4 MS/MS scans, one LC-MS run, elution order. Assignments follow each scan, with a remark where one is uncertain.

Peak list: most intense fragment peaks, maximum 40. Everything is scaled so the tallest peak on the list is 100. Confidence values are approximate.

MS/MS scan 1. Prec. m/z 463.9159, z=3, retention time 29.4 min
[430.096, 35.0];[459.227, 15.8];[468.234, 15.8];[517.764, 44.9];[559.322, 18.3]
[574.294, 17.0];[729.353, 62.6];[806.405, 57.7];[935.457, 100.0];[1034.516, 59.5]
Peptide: not identified

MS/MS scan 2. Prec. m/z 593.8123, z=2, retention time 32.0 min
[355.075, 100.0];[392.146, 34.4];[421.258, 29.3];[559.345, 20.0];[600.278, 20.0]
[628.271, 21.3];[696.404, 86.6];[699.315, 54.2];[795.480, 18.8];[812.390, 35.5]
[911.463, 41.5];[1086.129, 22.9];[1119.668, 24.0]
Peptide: M[+31.9898]DLVHALVEK, probability 0.80 or other, probability 0.20
Annotation: 392.146 [b(3)], 421.258 [internal LVHA], 559.345 [y(5)], 600.278 [a(5)], 628.271 [b(5)], 696.404 [y(6)], 699.315 [b(6)], 795.480 [y(7)], 812.390 [b(7)], 911.463 [b(8)]

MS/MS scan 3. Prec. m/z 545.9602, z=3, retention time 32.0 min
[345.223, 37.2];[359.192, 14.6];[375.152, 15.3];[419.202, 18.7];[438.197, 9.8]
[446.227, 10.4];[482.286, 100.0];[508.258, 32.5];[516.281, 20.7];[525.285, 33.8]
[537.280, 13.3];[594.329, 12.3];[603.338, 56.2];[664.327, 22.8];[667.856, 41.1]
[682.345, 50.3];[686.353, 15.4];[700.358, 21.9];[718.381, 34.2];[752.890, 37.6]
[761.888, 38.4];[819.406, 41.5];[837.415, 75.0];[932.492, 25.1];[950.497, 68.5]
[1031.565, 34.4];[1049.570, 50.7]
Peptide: LSTEGVVIHW[+31.9898]HGIR, probability 0.90
Elemental formula: C73H114N22O21 | Matched intensity: 65%
Annotation: 345.223 [y(3)], 375.152 [internal STEG], 482.286 [y(4)], 525.285 [y(8)^2+], 603.338 [y(10)^2+], 667.856 [y(11)^2+], 700.358 [y(5)], 718.381 [y(12)^2+], 752.890 [y(13)-18^2+], 761.888 [y(13)^2+], 837.415 [y(6)], 950.497 [y(7)], 1049.570 [y(8)]

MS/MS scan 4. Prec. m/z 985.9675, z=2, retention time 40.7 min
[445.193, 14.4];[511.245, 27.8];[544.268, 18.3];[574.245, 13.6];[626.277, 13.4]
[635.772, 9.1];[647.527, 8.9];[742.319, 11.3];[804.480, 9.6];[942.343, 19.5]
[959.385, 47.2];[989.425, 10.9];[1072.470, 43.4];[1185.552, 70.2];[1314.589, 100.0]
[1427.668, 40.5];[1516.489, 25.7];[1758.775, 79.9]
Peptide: IVSDEIELLW[+31.9898]DDGYGSK, probability 0.90
Elemental formula: C87H131N19O33 | Matched intensity: 84%
Annotation: 445.193 [internal SDEI], 511.245 [y(5)], 544.268 [b(5)], 626.277 [y(6)], 942.343 [y(8)-17], 959.385 [y(8)], 1072.470 [y(9)], 1185.552 [y(10)], 1314.589 [y(11)], 1427.668 [y(12)], 1758.775 [y(15)]

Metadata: Species: Arabidopsis thaliana. Sample conditions: strain: Col-0; time: 2.5 weeks growth; medium: soil, 16 hour photoperiod. Digestion was done with trypsin. Mass spectrometer: Q Exactive.